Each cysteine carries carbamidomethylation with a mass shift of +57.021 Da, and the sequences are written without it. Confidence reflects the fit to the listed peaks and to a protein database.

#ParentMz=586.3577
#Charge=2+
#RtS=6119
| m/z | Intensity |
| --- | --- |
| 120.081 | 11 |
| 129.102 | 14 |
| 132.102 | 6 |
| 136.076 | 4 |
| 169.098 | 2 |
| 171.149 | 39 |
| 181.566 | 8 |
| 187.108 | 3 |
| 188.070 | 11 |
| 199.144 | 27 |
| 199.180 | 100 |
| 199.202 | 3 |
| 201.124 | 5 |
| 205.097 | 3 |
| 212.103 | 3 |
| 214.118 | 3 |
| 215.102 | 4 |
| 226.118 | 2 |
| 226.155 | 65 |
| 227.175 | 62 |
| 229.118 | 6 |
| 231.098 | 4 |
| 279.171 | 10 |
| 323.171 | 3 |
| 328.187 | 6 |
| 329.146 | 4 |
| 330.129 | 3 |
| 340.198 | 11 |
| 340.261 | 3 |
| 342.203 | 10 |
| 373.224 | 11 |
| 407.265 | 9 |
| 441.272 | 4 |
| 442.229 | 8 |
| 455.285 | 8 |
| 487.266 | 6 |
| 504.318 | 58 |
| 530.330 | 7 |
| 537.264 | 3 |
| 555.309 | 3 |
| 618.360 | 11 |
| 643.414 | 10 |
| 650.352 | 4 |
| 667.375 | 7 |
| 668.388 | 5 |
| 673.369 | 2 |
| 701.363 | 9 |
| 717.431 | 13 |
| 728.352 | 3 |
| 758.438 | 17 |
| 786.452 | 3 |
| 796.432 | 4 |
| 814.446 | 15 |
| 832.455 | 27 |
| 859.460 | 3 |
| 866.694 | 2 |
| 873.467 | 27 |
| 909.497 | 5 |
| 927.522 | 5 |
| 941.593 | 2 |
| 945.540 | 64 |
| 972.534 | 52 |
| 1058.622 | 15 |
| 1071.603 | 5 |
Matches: {"ILLDVNPKFL": "almost certain, 99%"}
Modifications: none
Molecular formula: C57H94N12O14
Precursor error: -0.3 ppm
Source protein: Protein-glutamine gamma-glutamyltransferase 2 (TGM2, P21980)
Taxon: Homo sapiens
Peak assignments: {"a2": 199.180, "internal PK": 226.155, "y8": 945.540, "b2": 227.175, "y4": 504.318, "y7": 832.455, "y9": 1058.622, "y7-18": 814.446, "y6": 717.431, "internal NPK": 340.198, "internal PKF": 373.224, "immonium F": 120.081, "y5": 618.360, "internal LLD": 342.203, "y2": 279.171, "y3": 407.265, "b4": 455.285, "internal LDVN": 442.229, "internal LD": 229.118, "internal LDV": 328.187, "y1": 132.102, "internal NPKF": 487.266, "y8-18": 927.522, "internal LD-28": 201.124, "internal DVN": 329.146, "internal DV": 215.102, "internal LLDV": 441.272, "b3": 340.261, "internal DV-28": 187.108, "internal NP": 212.103, "internal VN": 214.118}

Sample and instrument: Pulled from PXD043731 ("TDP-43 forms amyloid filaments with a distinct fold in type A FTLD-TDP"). The sample was prepared from Homo sapiens. The proteins underwent chymotrypsin digestion. The peptide ions were fragmented by HCD; the mass spectrometer was Orbitrap Eclipse.